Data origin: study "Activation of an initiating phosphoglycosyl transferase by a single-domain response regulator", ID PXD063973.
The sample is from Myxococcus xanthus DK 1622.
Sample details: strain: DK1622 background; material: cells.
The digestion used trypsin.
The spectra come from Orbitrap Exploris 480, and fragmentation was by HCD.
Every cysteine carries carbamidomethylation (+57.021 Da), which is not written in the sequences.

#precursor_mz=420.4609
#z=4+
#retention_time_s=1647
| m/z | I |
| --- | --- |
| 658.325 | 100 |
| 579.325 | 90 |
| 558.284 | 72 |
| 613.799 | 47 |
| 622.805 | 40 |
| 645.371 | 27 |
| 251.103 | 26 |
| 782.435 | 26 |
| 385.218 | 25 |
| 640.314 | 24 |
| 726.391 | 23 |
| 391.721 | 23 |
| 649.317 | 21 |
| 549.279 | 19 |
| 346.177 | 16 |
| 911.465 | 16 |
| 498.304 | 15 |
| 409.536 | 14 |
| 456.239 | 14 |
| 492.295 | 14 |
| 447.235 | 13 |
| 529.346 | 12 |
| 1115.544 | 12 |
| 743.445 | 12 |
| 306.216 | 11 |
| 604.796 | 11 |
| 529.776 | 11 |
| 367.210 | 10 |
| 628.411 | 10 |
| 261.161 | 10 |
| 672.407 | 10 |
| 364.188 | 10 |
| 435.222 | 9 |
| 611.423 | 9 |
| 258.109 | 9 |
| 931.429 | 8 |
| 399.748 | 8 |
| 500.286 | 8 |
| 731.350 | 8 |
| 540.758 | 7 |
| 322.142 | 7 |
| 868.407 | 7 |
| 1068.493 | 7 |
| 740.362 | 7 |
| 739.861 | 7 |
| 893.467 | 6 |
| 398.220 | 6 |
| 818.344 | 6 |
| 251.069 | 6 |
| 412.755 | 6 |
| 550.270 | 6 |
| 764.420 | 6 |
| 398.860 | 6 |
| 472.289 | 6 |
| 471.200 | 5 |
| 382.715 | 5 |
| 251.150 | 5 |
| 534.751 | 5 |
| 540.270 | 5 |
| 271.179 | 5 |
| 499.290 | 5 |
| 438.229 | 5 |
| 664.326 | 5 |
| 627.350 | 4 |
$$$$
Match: LSYAEGFEHFLHTK
Match probability: 0.99
Molecular formula: C79H111N19O22; Precursor mass error: -0.4 ppm
Identified fragments: 251.10 [int. SY] | 251.15 [int. LH] | 258.11 [int. AEG] | 261.16 [int. FL] | 346.18 [b3-H2O] | 364.19 [b3] | 367.21 [y3-H2O] | 382.72 [y6-H2O++] | 385.22 [y3] | 391.72 [y6++] | 398.22 [int. HFL] | 435.22 [b4] | 447.24 [y7-H2O++] | 456.24 [y7++] | 471.20 [int. GFEH] | 498.30 [y4] | 529.78 [y8++] | 549.28 [y9-H2O++] | 558.28 [y9++] | 613.80 [y10-H2O++] | 622.81 [y10++] | 645.37 [y5] | 649.32 [y11-H2O++] | 658.33 [y11++] | 731.35 [y12-NH3++] | 739.86 [y12++] | 740.36 [y12++ M+1] | 764.42 [y6-H2O] | 782.44 [y6] | 893.47 [y7-H2O] | 911.47 [y7]